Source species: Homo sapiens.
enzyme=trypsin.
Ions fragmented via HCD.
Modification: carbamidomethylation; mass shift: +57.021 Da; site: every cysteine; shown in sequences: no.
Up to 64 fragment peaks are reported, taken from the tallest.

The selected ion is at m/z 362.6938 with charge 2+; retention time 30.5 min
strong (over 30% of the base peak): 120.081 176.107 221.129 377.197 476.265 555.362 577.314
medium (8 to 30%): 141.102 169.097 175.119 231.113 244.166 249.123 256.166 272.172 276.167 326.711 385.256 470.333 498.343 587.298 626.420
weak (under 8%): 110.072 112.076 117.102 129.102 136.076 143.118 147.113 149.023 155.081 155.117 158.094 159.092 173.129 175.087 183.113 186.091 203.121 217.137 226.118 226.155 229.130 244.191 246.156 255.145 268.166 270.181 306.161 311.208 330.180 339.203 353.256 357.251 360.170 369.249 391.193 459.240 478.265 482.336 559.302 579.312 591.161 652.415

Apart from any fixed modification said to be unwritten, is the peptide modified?
Negative.

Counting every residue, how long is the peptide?
Its length is 6 residues.

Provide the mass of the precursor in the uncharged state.
The expression (m/z − 1.00728) × 2 evaluates to 723.373 Da.

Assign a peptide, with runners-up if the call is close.
FTVMAR - very strong, 99%

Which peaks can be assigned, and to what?
175.119 is y1 +R | 246.156 is y2 +A | 377.197 is y3 +M | 476.265 is y4 +V | 577.314 is y5 +T | 249.123 is b2 +FT | 158.094 is y1-NH3 | 229.130 is y2-NH3 | 360.170 is y3-NH3 | 459.240 is y4-NH3 | 559.302 is y5-H2O | 231.113 is b2-H2O | 330.180 is b3-H2O | 221.129 is a2 | 120.081 is immonium F

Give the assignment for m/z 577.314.
The m/z 577.314 peak is y5, meaning the last 5 residues (TVMAR), charge 1+.

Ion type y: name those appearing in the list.
y1, y2, y3, y4 and y5.